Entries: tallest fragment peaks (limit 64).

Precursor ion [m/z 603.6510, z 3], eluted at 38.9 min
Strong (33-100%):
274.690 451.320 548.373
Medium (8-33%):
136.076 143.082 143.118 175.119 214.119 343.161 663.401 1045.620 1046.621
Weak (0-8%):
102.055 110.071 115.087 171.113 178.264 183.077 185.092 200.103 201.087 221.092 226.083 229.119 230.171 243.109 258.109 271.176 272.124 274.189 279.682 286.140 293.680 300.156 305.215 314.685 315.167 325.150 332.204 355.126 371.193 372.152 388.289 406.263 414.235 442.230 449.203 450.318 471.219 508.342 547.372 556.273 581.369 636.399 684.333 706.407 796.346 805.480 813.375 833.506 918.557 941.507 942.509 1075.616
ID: AAAEVNQEYGLDPK[+304.2071] (prob. 99%)
Formula: C73[13C]7H126N18[15N]2O27; Theoretical neutral mass: 1807.9277 Da; Mass error: +1.9 ppm; Backbone bonds with an ion: 11 of 13; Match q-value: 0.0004; Taxon: Mus musculus; Neutral mass: 1807.931 Da; Stretches of unproven order: G10-L11
Fragment annotation: y2 548.37, y2(2+) 274.69, y1 451.32, Y immonium 136.08, y3 663.40, b4 343.16, b2 143.08, int. GL-CO 143.12, b3 214.12, int. NQ 243.11, cleaved tag 305.22, int. NQE 372.15, int. AE 201.09, int. GL 171.11, int. YGLD 449.20, int. GLD 286.14, b8 813.38, y3(2+) 332.20, a2 115.09, b5 442.23, a4 315.17, b7 684.33, int. EV 229.12, int. AEV 300.16, int. YG 221.09, b4-H2O 325.15, int. QE 258.11, int. AAE 272.12, int. AAEV 371.19, a5 414.24, b6 556.27, y5 833.51, b8-NH3 796.35, int. EVNQ 471.22, E immonium 102.06, int. AE-H2O 183.08

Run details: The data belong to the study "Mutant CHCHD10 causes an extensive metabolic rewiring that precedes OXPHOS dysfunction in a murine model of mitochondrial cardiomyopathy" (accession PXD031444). Origin (species): Mus musculus. Conditions of this sample: material: heart. The digest was prepared with trypsin. Setup: Orbitrap Fusion Lumos, HCD.